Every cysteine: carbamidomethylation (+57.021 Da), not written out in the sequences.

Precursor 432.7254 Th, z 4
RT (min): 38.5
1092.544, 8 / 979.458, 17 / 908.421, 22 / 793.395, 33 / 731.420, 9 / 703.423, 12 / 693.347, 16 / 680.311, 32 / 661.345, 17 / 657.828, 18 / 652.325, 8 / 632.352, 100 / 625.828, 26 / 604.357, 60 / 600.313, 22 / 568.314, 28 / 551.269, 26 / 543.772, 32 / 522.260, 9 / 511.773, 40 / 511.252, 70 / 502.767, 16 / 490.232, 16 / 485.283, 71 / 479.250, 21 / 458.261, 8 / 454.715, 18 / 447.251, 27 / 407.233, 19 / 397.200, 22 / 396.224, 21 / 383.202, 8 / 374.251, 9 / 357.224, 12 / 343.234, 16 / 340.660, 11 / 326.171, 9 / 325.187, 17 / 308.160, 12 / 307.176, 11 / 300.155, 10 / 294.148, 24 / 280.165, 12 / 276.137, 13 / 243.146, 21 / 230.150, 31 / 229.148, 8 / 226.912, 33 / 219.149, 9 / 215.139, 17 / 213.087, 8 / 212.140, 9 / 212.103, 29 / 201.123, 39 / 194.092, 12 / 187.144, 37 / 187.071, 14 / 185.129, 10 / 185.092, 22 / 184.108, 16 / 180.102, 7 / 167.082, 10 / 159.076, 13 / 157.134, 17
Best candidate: QTLADIEARHADIM[Oxidation]K (99%)
Mods: oxidation on M14
Calculated mass: 1726.8672 Da
Intensity explained: 39%
Cleavages seen: 8 of 14
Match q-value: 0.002
From protein: Syntaxin (O46345)
Order not fixed by the main ion series: Q1-L3, A8-A11, M14-K15
Peak identities:
b(2)-H2O: 212.103
b(2)-NH3: 213.087
y(2)-CH4SO: 230.150
y(2)-H2O: 276.137
y(2): 294.148
int. LAD: 300.155
b(3)-H2O: 325.187
b(3)-NH3: 326.171
y(3)-CH4SO: 343.234
b(4)-H2O: 396.224
y(3): 407.233
y(8)-CH4SO 2+: 447.251
y(4)-CH4SO: 458.261
y(8) 2+: 479.250
b(5)-H2O: 511.252
y(9)-CH4SO 2+: 511.773
y(4): 522.260
y(9) 2+: 543.772
y(10)-CH4SO 2+: 568.314
y(10) 2+: 600.313
y(11)-CH4SO 2+: 625.828
b(12)-H2O 2+: 652.325
y(11) 2+: 657.828
y(12)-CH4SO 2+: 661.345
y(12) 2+: 693.347

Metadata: The sample originates from Doryteuthis pealeii. Protease: trypsin. Tandem mass spectra were obtained on Orbitrap Exploris 480 by means of HCD fragmentation.